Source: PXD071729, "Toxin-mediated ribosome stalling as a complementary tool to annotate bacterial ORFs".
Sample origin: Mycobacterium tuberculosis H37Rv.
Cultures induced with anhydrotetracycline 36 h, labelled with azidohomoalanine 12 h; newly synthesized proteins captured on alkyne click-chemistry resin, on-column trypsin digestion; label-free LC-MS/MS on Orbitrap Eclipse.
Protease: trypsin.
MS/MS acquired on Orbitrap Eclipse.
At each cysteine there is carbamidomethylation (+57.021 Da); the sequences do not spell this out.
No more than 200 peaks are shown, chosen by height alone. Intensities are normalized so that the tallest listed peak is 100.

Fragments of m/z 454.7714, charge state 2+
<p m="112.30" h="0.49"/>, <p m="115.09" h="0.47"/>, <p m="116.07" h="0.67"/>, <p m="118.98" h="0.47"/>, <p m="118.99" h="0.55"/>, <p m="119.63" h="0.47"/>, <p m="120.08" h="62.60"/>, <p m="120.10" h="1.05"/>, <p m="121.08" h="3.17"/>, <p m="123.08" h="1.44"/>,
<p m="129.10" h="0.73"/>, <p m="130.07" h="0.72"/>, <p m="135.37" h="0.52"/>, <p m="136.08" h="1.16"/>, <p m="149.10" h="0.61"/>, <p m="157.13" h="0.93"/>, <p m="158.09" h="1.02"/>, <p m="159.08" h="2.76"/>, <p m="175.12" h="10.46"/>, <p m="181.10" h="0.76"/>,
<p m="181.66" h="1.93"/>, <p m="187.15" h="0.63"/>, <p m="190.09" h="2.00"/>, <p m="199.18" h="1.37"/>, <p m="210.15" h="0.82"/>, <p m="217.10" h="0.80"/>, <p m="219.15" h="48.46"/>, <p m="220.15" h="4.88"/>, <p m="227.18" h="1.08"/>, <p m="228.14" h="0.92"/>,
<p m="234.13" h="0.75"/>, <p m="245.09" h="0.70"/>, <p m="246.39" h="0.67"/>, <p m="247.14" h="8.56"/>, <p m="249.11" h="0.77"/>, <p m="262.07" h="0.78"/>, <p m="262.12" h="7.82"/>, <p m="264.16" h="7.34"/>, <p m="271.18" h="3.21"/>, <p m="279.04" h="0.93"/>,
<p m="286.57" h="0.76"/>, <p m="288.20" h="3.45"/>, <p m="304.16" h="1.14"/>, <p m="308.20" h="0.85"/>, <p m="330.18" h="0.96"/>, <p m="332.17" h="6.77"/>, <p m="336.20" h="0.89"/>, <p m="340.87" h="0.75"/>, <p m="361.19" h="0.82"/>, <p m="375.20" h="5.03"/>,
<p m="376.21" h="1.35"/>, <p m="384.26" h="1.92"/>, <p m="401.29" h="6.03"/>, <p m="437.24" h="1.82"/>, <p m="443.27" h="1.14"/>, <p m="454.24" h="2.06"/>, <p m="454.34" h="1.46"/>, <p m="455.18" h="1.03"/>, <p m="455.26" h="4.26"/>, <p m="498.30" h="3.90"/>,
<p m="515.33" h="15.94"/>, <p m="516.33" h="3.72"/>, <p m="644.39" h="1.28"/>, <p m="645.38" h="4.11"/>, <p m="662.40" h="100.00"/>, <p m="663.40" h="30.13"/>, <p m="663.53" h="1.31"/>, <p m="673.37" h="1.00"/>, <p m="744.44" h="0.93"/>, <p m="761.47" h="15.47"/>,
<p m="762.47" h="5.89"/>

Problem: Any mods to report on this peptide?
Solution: No modification to report.

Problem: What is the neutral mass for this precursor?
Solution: By the relation M = (m/z − 1.00728) × 2, M is 907.528 Da.

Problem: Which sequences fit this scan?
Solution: FVFNLLR (0.99)

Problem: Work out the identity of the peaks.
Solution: 120.08 is immonium F, 121.08 is immonium F iso1, 158.09 is y_1-17, 175.12 is y_1, 199.18 is internal LL-28, 219.15 is a_2, 220.15 is a_2 iso1, 227.18 is internal LL, 228.14 is internal NL, 234.13 is internal FN-28, 247.14 is b_2, 262.12 is internal FN, 271.18 is y_2-17, 288.20 is y_2, 361.19 is internal VFN, 375.20 is internal FNL, 376.21 is internal FNL iso1, 384.26 is y_3-17, 401.29 is y_3, 498.30 is y_4-17, 515.33 is y_4, 516.33 is y_4 iso1, 645.38 is y_5-17, 662.40 is y_5, 663.40 is y_5 iso1, 744.44 is y_6-17, 761.47 is y_6, 762.47 is y_6 iso1